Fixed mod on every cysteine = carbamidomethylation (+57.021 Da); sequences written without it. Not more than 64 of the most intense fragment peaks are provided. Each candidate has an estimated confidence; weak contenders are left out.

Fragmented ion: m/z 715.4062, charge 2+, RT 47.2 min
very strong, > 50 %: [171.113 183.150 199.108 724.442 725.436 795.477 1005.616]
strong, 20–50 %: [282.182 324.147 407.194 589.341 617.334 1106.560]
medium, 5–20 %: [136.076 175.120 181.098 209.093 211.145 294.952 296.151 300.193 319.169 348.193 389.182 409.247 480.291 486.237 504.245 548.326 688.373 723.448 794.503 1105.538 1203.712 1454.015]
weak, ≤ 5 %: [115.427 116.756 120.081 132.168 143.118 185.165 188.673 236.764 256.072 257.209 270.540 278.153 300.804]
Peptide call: EPPTPIAPPQ[Deamidated]LLR
Posterior probability: 0.90
Other possibilities: none close
Mods: deamidation on Q10 | Molecular formula: C66H108N16O19 | Calculated mass: 1428.7977 Da | Precursor error: +0.1 ppm | Species: Homo sapiens | Neutral mass: 1428.798 Da
Annotated peaks: {"175.120": "y1", "183.150": "PI-CO internal", "199.108": "a2", "209.093": "b2-H2O", "211.145": "PI internal", "282.182": "PIA internal", "407.194": "b4-H2O", "409.247": "PTPI internal", "504.245": "b5-H2O", "617.334": "b6-H2O", "688.373": "b7-H2O", "724.442": "y6", "795.477": "y7", "1005.616": "y9", "1203.712": "y11"}

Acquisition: Biological source: Homo sapiens. Cleaved with trypsin. Fragmentation | HCD.